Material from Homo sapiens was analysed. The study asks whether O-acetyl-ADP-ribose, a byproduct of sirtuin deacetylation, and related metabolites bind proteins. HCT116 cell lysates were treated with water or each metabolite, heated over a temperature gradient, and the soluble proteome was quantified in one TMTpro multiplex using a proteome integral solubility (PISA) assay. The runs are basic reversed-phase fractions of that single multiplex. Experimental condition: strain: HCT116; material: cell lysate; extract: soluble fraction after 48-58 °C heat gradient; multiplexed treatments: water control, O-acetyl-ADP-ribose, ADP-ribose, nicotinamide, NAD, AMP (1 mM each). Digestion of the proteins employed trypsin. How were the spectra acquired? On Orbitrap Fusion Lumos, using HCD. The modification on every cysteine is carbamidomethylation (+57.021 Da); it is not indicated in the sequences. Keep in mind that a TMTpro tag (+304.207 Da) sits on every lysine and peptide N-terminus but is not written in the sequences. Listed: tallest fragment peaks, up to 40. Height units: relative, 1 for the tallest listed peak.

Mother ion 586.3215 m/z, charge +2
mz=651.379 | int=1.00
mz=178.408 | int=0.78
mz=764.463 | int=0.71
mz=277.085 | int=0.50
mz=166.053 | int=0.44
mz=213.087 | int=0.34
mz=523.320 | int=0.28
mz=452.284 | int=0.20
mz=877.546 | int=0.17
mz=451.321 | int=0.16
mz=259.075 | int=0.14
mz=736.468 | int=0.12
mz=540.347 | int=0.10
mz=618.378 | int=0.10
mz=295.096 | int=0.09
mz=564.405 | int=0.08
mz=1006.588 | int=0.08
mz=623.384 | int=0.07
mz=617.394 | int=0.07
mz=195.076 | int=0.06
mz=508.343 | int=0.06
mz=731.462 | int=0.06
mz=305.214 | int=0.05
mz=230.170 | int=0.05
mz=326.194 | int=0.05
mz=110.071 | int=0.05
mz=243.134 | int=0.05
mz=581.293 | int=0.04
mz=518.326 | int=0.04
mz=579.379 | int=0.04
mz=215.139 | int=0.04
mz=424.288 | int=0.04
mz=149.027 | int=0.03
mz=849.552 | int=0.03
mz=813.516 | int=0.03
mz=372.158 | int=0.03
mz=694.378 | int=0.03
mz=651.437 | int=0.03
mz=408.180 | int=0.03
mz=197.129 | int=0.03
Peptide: FAQLLEM(+15.99) (confidence 99%)
Mass error: +0.4 ppm
Share of listed intensity explained: 62%
Backbone bonds with an ion: 6 of 6
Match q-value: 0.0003
Protein: N-sulphoglucosamine sulphohydrolase (SGSH, P51688)
Protein positions: 457-463
Taxon: Homo sapiens
Cleavage: one end was not made by the enzyme
Residues whose order the peaks leave open: none
Peak assignments: b3 651.379; b4 764.463; y2-H2O 277.085; y1 166.053; b2 523.320; b1 452.284; b5 877.546; a4 736.468; y2 295.096; b6 1006.588; a3 623.384; intact tag 305.214; int. LE 243.134; int. LE-CO 215.139; a1 424.288; a5 849.552; y3 408.180